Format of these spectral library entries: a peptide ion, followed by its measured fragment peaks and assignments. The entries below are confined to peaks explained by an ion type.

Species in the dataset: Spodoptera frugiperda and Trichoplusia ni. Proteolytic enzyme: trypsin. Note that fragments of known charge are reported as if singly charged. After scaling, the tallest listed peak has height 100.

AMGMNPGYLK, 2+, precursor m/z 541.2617
127.087  34 = PG-CO internal; 129.102  38 = y(1)-H2O; 130.087  3 = y(1)-NH3; 147.113  7 = y(1); 155.081  2 = PG internal;
161.075  2 = MG-CO internal; 175.090  40 = a(2); 189.070  4 = MG internal; 203.085  11 = b(2); 260.107  10 = b(3);
260.197  6 = y(2); 303.112  3 = GMN internal; 318.144  5 = PGY internal; 423.260  3 = y(3); 431.230  3 = PGYL internal;
480.283  2 = y(4); 577.335  38 = y(5); 674.347  1 = y(6)-NH3; 691.379  20 = y(6); 822.419  7 = y(7);
862.411  2 = y(8)-NH3; 879.440  100 = y(8); 1010.479  4 = y(9)
Estimated probability: 0.99